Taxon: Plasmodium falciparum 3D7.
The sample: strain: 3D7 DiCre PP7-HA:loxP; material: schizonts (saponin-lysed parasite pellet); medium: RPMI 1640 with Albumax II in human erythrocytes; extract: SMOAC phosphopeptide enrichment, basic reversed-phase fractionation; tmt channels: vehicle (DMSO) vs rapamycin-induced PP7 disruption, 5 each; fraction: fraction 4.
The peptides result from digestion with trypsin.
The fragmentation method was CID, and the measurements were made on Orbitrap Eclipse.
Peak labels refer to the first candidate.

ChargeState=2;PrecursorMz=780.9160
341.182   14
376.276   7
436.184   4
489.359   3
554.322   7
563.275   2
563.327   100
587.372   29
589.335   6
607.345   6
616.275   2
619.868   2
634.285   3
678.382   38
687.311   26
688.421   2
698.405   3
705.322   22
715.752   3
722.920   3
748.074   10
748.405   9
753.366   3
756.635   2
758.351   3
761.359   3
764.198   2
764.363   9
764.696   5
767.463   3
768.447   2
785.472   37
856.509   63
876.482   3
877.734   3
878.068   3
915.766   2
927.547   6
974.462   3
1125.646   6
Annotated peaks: [(341.182, "int(PTAA)"), (376.276, "y1"), (436.184, "b3"), (554.322, "y9-H2O²⁺"), (563.327, "y9²⁺"), (587.372, "y3"), (607.345, "b6-H3PO4"), (616.275, "b5-H2O"), (619.868, "y10²⁺"), (634.285, "b5"), (678.382, "b7-H3PO4"), (687.311, "b6-H2O"), (688.421, "y4"), (705.322, "b6"), (758.351, "b7-H2O"), (767.463, "y5-H2O"), (768.447, "y5-NH3"), (785.472, "y5"), (856.509, "y6"), (876.482, "b9-H3PO4"), (927.547, "y7"), (974.462, "b9"), (1125.646, "y9")]
Proposed sequence: (ac)-S(ph)LLPTAAPTPNK(tmt)
How sure: 0.99
Molecular formula: C64[13C]4H115N15[15N]O23P | Monoisotopic mass: 1559.8163 Da | Error: +0.7 ppm | Explained intensity: 85% | Bonds covered: 8 of 11 | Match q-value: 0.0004 | Protein: U6 snRNA-associated Sm-like protein LSm7, putative (PF3D7_1209200, Q8I5V6) | Organism: Plasmodium falciparum | Precursor neutral mass: 1559.817 Da